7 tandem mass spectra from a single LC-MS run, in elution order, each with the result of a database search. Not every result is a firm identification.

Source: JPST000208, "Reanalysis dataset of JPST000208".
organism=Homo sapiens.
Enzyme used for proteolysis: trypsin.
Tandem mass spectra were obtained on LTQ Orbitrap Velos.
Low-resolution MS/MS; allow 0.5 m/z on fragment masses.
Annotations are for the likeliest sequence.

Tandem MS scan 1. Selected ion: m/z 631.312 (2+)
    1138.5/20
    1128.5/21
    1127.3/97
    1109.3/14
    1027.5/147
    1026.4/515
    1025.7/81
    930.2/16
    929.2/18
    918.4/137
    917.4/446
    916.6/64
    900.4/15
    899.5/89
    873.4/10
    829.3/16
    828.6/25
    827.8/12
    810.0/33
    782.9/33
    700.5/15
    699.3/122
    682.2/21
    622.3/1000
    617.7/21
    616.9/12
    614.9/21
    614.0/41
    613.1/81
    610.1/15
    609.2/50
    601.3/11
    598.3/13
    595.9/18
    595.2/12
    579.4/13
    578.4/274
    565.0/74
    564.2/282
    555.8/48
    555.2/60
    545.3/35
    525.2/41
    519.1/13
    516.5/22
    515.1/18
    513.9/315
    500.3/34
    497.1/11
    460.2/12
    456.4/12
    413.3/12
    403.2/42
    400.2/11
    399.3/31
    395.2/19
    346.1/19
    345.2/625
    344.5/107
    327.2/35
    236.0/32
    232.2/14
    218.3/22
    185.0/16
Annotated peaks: none
Candidate peptides: not identified

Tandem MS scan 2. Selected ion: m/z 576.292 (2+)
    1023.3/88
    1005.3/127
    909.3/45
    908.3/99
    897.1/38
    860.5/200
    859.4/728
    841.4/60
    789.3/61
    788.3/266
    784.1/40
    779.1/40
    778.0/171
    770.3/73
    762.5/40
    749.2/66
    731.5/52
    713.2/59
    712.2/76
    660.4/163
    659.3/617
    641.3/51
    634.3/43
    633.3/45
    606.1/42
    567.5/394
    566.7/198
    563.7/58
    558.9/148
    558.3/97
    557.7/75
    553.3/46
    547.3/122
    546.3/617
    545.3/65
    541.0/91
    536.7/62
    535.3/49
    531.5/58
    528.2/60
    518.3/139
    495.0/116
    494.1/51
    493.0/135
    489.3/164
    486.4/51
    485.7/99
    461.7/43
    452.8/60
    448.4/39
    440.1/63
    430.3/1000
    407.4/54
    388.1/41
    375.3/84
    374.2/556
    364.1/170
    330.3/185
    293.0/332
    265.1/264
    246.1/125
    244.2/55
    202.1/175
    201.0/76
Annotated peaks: none
Candidate peptides: unidentified

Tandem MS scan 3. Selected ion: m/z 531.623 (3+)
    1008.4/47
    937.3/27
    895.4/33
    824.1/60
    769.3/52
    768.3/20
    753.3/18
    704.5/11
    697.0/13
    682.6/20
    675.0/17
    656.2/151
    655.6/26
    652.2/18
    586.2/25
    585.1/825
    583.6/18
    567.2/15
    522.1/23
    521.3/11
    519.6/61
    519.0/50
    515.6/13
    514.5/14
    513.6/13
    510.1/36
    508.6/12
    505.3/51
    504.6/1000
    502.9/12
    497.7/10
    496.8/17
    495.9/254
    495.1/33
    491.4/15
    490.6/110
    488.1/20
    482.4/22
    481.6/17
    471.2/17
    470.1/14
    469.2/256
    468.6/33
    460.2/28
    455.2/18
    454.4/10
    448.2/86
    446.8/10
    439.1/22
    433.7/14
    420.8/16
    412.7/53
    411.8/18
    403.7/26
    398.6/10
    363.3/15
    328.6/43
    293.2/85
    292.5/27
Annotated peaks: none
Candidate peptides: no peptide assigned

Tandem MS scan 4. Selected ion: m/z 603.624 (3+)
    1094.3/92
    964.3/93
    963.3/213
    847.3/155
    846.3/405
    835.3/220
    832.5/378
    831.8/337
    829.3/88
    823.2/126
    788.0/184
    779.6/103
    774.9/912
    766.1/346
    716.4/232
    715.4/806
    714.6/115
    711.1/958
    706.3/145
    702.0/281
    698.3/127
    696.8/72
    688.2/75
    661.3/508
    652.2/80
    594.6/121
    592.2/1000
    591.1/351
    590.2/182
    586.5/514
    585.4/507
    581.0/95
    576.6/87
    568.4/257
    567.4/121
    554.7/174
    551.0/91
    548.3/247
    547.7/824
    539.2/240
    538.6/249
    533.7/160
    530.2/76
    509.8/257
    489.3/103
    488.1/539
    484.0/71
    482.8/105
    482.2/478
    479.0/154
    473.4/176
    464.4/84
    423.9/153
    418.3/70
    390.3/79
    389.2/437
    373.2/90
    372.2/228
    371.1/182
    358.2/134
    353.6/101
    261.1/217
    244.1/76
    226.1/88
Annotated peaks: none
Candidate peptides: none found

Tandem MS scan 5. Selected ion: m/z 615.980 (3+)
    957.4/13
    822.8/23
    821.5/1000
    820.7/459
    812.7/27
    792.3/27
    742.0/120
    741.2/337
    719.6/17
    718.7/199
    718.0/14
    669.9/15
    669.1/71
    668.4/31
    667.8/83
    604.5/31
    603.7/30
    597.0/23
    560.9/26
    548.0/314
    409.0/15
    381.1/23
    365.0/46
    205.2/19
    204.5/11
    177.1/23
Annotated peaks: none
Candidate peptides: unidentified

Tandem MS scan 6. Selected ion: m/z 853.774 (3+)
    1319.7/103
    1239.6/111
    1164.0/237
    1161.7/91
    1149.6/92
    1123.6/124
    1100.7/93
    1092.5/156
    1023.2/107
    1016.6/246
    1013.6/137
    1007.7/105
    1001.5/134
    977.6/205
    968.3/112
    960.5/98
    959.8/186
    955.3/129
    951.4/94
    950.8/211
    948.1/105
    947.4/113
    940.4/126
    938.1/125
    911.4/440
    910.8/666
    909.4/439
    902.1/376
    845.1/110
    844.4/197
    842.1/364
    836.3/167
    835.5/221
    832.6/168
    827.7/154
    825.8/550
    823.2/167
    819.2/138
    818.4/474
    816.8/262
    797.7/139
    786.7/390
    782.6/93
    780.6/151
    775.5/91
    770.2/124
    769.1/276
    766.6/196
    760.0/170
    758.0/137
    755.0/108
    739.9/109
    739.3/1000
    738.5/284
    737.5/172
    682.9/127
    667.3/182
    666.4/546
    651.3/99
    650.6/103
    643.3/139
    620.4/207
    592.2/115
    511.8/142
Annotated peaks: none
Candidate peptides: none found

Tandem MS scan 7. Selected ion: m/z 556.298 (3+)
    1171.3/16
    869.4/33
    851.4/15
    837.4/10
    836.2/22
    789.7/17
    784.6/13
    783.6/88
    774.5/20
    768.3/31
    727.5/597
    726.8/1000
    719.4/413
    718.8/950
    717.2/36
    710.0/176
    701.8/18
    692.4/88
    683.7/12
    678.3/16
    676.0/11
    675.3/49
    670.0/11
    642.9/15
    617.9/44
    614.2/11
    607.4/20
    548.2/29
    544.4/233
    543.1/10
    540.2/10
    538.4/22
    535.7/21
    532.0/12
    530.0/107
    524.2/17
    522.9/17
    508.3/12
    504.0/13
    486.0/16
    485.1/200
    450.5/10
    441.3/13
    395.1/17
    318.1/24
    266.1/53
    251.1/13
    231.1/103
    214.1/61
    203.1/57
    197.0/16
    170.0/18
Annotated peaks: none
Candidate peptides: unidentified